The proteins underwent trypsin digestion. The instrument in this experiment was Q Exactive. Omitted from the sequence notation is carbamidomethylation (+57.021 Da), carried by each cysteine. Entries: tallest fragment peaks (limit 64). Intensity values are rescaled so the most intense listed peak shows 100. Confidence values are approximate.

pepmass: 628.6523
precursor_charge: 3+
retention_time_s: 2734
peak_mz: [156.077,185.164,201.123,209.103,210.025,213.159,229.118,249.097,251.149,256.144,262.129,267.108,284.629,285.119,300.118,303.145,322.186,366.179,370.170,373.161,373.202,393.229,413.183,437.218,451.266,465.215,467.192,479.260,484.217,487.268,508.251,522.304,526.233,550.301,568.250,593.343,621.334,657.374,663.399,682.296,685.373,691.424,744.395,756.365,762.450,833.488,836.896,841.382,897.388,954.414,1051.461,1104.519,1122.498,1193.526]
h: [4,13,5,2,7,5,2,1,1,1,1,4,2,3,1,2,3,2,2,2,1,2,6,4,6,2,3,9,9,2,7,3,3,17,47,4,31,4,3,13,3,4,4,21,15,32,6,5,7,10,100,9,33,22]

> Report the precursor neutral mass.
1882.935 Da, i.e. (m/z − 1.00728) × 3.

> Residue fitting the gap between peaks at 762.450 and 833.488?
The gap is 71.038, which matches alanine (A), residue mass 71.037.

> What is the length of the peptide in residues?
17 amino acid residues.

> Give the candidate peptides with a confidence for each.
VIIDLHAAPGSQNPWEH - 0.99

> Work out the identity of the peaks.
1051.461 (y9) | 568.250 (y4) | 1122.498 (y10) | 833.488 (b8) | 1193.526 (y11) | 762.450 (b7) | 185.164 (a2) | 682.296 (y5) | 954.414 (y8) | 484.217 (internal PGSQN) | 479.260 (internal IDLH) | 897.388 (y7) | 413.183 (internal PWE) | 213.159 (b2) | 201.123 (internal ID-28) | 437.218 (internal DLHA) | 156.077 (y1) | 267.108 (y2-18) | 322.186 (internal LHA) | 526.233 (y9^2) | 285.119 (y2) | 370.170 (internal PGSQ) | 284.629 (y4^2) | 366.179 (internal DLH) | 209.103 (internal HA) | 229.118 (internal ID) | 251.149 (internal LH)

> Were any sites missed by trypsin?
Zero.